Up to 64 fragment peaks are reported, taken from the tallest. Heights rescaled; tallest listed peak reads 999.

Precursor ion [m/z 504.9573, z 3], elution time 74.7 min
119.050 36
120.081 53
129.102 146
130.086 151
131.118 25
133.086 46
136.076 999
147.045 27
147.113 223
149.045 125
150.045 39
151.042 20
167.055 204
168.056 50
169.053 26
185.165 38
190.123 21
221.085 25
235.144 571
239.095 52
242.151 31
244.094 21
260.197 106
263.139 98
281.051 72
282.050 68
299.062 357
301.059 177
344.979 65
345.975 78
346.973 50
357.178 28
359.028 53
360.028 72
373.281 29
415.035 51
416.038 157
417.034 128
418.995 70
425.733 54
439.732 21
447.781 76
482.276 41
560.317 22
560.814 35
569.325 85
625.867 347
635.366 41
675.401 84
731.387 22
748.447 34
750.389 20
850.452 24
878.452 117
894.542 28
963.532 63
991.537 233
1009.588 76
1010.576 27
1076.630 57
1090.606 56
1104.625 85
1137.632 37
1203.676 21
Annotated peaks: 147.11 (y1), 260.20 (y2), 373.28 (y3), 447.78 (y7^2), 1009.59 (y8), 1137.63 (y9), 569.33 (y9^2), 625.87 (y10^2), 675.40 (y11^2), 263.14 (b2), 129.10 (y1-18), 130.09 (y1-17), 560.32 (y9-18^2), 560.81 (y9-17^2), 235.14 (a2), 242.15 (int LQ), 244.09 (int QD), 357.18 (int LQD), 120.08 (imm. F), 136.08 (imm. Y)
Sequence: YVLQDARFFLIK
Conf.: 99%
Next best: n/a
Calculated mass: 1511.8500 Da | Precursor mass error: +0.0 ppm | Matched intensity: 51% | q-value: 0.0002 | Organism: Mus musculus | Residues the ladder does not order: A6-F9

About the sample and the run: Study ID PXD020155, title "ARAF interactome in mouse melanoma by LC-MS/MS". The sample was taken from Mus musculus. Conditions of this sample: strain: NRAS-mutated mouse melanoma cells; material: cultured melanoma cells; medium: HAM F-12 with 10% fetal bovine serum; extract: anti-ARAF immunoprecipitation, on-bead tryptic digest. Digested with trypsin. Which instrument and fragmentation? Q Exactive HF-X and HCD.